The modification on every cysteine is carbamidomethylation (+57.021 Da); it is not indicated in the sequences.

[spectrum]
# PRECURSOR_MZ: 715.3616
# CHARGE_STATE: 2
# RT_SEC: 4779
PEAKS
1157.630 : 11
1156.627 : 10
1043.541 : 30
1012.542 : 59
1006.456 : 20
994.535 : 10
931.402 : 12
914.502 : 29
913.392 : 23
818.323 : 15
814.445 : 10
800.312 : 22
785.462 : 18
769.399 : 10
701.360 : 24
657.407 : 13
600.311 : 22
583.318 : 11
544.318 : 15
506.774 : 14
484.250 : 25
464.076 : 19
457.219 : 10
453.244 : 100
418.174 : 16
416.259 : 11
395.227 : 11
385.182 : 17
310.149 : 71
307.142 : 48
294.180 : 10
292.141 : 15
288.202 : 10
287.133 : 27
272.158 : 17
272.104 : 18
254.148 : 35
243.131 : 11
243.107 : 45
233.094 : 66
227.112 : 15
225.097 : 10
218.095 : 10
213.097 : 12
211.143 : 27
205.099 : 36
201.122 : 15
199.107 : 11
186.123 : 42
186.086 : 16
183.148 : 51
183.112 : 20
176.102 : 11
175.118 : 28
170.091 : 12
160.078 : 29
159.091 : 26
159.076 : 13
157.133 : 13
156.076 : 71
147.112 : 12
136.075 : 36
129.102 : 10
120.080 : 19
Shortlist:
1. MTGQPTITFPISH (secure)
Mods: none
Elemental formula: C64H100N16O19S
Matched intensity: 36%
Backbone bonds with an ion: 8 of 12
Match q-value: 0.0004
Protein: Phosphorylase b kinase regulatory subunit alpha, skeletal muscle isoform (Phka1, P18826)
Position in protein: 556-568
Marked peaks:
mz,ion
120.080,Imm-F
156.076,y1
205.099,a2
225.097,y2-H2O
233.094,b2
243.107,y2
272.104,b3-H2O
287.133,internal-TGQ
418.174,b4
453.244,y4
506.774,y9++
600.311,y5
701.360,y6
814.445,y7
994.535,y9-H2O
1012.542,y9

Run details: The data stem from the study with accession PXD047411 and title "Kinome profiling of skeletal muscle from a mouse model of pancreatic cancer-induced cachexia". The sample comes from Mus musculus. Experimental condition: strain: C57BL/6J; material: quadriceps muscle; extract: multiplexed kinase inhibitor bead enrichment. Protease: trypsin. The mass spectrometer used was Q Exactive HF, with HCD as the fragmentation method.